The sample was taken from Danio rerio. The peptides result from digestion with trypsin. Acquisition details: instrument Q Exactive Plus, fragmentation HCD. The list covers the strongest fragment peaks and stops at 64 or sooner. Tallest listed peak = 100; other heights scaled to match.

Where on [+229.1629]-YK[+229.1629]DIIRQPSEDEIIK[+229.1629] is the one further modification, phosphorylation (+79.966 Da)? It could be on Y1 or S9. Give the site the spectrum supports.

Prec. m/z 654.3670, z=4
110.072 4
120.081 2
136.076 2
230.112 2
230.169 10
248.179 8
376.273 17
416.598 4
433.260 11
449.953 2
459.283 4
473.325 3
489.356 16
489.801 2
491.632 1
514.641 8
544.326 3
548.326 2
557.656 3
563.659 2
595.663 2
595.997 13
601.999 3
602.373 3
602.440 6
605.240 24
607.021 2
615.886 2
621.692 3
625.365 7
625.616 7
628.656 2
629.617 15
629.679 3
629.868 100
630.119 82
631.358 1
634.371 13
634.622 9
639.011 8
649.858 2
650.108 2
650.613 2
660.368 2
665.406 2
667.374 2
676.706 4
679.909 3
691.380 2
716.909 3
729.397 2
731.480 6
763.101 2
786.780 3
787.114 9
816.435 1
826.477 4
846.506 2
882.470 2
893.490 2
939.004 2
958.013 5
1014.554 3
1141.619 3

It sits on S9: [+229.1629]-YK[+229.1629]DIIRQPS[+79.9663]EDEIIK[+229.1629]. S9 fits b_6+++ at 416.598, b_3++ at 433.260 and b_7+++ at 459.283; the alternative, Y1, fails to.

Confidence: secure
Peak annotations:
ion	m/z
immonium Y	136.076
whole tag	230.169
y_1	376.273
b_6+++	416.598
b_3++	433.260
b_7+++	459.283
y_2	489.356
b_4++	489.801
b_8+++	491.632
y_3	602.440
b_11+++	628.656
precursor-H3PO4++++	629.868
precursor-H3PO4++++ isotope	630.119
precursor-H2O++++	649.858
precursor-NH3++++	650.108
b_7-NH3++	679.909
y_4	731.480
y_12-H3PO4++	826.477
y_5	846.506
b_11-H3PO4++	893.490
b_12-H3PO4++	958.013
b_13-H3PO4++	1014.554
y_8-H3PO4	1141.619